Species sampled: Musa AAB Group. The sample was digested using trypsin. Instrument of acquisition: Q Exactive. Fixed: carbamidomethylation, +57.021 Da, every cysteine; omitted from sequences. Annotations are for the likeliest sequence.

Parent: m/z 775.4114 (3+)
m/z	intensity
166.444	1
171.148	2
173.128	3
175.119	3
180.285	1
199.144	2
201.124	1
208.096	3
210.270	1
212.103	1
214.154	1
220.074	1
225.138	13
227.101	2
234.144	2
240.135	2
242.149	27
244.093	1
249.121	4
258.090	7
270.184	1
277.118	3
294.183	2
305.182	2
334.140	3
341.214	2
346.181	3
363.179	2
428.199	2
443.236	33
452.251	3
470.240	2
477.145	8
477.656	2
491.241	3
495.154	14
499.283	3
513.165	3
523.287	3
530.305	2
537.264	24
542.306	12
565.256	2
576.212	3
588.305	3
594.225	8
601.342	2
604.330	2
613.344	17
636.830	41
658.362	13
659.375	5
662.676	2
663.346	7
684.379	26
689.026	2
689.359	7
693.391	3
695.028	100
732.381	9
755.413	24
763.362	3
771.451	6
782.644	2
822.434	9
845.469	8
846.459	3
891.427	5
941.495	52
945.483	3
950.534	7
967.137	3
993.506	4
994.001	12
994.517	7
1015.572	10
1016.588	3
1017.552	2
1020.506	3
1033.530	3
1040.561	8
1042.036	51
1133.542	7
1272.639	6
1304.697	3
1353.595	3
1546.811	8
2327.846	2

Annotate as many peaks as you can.
y2 +SK at 234.144; y3 +A at 305.182; y4 +F at 452.251; y5 +A at 523.287; y7 +GL at 693.391; y8 +E at 822.434; y9 +K at 950.534; y14 at 1546.811; y18^2 at 993.506; y18^3 at 662.676; y19^2 +P at 1042.036; y19^3 at 695.028; b2 +LQ at 242.149; y19-NH3^2 at 1033.530; a2 at 214.154

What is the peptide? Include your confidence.
#1 LQPPVQDPEQLEKEGLAFASK 0.99